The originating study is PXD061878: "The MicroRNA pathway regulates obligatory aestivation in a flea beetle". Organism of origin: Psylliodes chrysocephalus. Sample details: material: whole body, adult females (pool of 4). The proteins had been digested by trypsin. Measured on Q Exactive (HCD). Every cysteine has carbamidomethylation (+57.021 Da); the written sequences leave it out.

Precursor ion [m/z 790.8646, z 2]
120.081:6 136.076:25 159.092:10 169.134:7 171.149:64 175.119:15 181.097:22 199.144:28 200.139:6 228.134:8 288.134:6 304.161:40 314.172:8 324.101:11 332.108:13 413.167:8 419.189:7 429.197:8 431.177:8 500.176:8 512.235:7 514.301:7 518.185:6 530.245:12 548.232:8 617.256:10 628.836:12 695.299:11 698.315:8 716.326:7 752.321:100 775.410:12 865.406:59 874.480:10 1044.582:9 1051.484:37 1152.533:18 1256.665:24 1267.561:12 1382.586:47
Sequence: VVDDTWIGFEDER 0.99
Mods: none
Protein: chitinase (PSYICH_LOCUS11737, A0A9P0CX17)
Position in protein: 338-350
Measured neutral mass: 1579.715 Da
Residues whose order the peaks leave open: none
Peak annotations: 120.081: imm F | 159.092: imm W | 171.149: a2 | 175.119: y1 | 199.144: b2 | 288.134: internal TW | 304.161: y2 | 314.172: b3 | 332.108: internal DDT | 419.189: y3 | 429.197: b4 | 431.177: internal VDDT | 512.235: b5-H2O | 518.185: internal DDTW | 530.245: b5 | 548.232: y4 | 695.299: y5 | 698.315: b6-H2O | 716.326: b6 | 752.321: y6 | 865.406: y7 | 1051.484: y8 | 1152.533: y9 | 1267.561: y10 | 1382.586: y11